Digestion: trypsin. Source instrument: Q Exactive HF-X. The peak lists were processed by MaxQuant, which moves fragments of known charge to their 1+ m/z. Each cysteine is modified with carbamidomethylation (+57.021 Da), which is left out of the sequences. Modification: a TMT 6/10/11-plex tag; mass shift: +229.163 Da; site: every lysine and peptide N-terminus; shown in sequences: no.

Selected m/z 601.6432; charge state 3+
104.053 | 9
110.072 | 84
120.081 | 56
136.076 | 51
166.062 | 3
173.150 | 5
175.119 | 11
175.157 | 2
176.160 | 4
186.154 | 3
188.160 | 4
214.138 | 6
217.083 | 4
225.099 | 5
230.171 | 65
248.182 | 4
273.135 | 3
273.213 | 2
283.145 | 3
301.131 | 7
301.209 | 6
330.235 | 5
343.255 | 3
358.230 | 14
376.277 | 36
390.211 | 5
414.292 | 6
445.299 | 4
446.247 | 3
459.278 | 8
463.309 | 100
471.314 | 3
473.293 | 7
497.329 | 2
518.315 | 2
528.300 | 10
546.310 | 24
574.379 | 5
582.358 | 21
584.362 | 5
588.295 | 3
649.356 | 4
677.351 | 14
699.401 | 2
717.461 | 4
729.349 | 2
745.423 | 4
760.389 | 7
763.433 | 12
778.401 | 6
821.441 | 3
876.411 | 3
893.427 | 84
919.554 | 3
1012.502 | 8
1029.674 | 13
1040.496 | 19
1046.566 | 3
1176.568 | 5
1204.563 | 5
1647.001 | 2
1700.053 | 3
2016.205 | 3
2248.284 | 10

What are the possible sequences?
QTSMTDFYHSK
Probability correct: 0.99
Other contenders: none in contention

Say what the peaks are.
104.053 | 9 imm. M
110.072 | 84 imm. H
120.081 | 56 imm. F
136.076 | 51 imm. Y
166.062 | 3 ?
173.150 | 5 ?
175.119 | 11 ?
175.157 | 2 ?
176.160 | 4 ?
186.154 | 3 ?
188.160 | 4 ?
214.138 | 6 ?
217.083 | 4 internal-TD
225.099 | 5 internal-HS
230.171 | 65 cleaved tag
248.182 | 4 ?
273.135 | 3 internal-YH-CO
273.213 | 2 ?
283.145 | 3 ?
301.131 | 7 internal-YH
301.209 | 6 ?
330.235 | 5 a1
343.255 | 3 ?
358.230 | 14 b1
376.277 | 36 y1
390.211 | 5 ?
414.292 | 6 ?
445.299 | 4 y2-H2O
446.247 | 3 ?
459.278 | 8 b2
463.309 | 100 y2
471.314 | 3 ?
473.293 | 7 ?
497.329 | 2 ?
518.315 | 2 a3
528.300 | 10 b3-H2O
546.310 | 24 b3
574.379 | 5 ?
582.358 | 21 y3-H2O
584.362 | 5 ?
588.295 | 3 ?
649.356 | 4 a4
677.351 | 14 b4
699.401 | 2 ?
717.461 | 4 ?
729.349 | 2 ?
745.423 | 4 y4-H2O
760.389 | 7 b5-H2O
763.433 | 12 y4
778.401 | 6 b5
821.441 | 3 ?
876.411 | 3 ?
893.427 | 84 b6
919.554 | 3 ?
1012.502 | 8 a7
1029.674 | 13 ?
1040.496 | 19 b7
1046.566 | 3 ?
1176.568 | 5 ?
1204.563 | 5 ?
1647.001 | 2 ?
1700.053 | 3 ?
2016.205 | 3 ?
2248.284 | 10 ?

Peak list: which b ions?
b1, b2, b3, b4, b5, b6 and b7.